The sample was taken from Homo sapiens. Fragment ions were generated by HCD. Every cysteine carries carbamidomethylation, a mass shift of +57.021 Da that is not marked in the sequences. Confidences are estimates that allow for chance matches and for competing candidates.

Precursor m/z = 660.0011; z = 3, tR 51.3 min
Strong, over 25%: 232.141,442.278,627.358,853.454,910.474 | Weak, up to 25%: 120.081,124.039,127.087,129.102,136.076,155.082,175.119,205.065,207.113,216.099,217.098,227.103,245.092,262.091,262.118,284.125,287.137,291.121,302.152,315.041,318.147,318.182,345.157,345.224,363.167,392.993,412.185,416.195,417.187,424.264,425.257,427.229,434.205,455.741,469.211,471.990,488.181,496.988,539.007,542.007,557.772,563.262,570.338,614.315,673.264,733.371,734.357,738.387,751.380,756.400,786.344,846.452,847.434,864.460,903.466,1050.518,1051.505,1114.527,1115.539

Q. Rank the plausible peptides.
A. {"FNTAFGLLGM(ox)GPEGQPLGR": "99%"}

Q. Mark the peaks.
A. 175.119 y1 +R, 232.141 y2 +G, 345.224 y3 +L, 442.278 y4 +P, 570.338 y5 +Q, 627.358 y6 +G, 756.400 y7 +E, 853.454 y8 +P, 427.229 y8²⁺, 910.474 y9 +G, 455.741 y9²⁺, 1114.527 y11 +GM(ox), 557.772 y11²⁺, 614.315 y12²⁺ +L, 262.118 b2 +FN, 363.167 b3 +T, 434.205 b4 +A, 751.380 b7 +FGL, 864.460 b8 +L, 424.264 y4-H2O, 738.387 y7-H2O, 245.092 b2-NH3, 345.157 b3-H2O, 416.195 b4-H2O, 563.262 b5-H2O, 733.371 b7-H2O, 734.357 b7-NH3, 846.452 b8-H2O, 847.434 b8-NH3, 903.466 b9-H2O, 1050.518 b10-H2O, 127.087 GP-CO internal, 155.082 GP internal, 205.065 GM(ox) internal, 216.099 NT internal, 227.103 PE internal, 284.125 GPE internal, 287.137 NTA internal, 318.147 LGM(ox) internal, 318.182 FGL internal, 412.185 PEGQ internal, 120.081 imm(F)

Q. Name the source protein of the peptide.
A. Major vault protein (MVP, Q14764), residues 842 to 860.